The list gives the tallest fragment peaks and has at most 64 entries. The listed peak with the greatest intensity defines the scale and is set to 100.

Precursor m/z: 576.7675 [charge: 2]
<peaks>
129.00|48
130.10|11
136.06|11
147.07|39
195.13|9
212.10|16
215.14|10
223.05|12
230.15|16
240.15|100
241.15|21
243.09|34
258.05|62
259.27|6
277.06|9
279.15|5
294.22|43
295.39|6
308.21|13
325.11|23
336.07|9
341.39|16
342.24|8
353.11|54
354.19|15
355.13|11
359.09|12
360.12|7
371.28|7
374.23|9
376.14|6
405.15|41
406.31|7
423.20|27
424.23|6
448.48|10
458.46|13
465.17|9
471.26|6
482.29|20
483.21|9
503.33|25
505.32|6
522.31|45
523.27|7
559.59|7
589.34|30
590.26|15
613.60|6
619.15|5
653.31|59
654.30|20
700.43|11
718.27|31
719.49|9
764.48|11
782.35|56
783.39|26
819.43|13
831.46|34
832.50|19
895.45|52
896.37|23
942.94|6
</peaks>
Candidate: EQLEMVEM[Oxidation]K
Posterior probability: 99%
Modifications: oxidation on M8
Monoisotopic mass: 1151.5202 Da
Explained intensity: 56%
Cleavages seen: 7 of 8
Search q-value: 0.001
Taxon: Mus musculus
Annotated peaks:
147.07 → y1
294.22 → y2
423.20 → y3
522.31 → y4
653.31 → y5
782.35 → y6
895.45 → y7
448.48 → y7 2+
258.05 → b2
371.28 → b3
277.06 → y2-NH3
405.15 → y3-H2O
505.32 → y4-NH3
240.15 → b2-H2O
353.11 → b3-H2O
482.29 → b4-H2O
230.15 → a2
406.31 → y3-H2O 13C
424.23 → y3 13C
523.27 → y4 13C
654.30 → y5 13C
783.39 → y6 13C
896.37 → y7 13C

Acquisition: The sample was sourced from Mus musculus. The sample: strain: C57BL/6J; material: sciatic nerve myelin fraction (pooled nerves); extract: myelin isolated by sucrose gradient ultracentrifugation. Peptides were produced with trypsin as the protease. Instrument: Orbitrap Fusion Lumos, HCD. The fragment scans are low resolution (about ±0.5 m/z).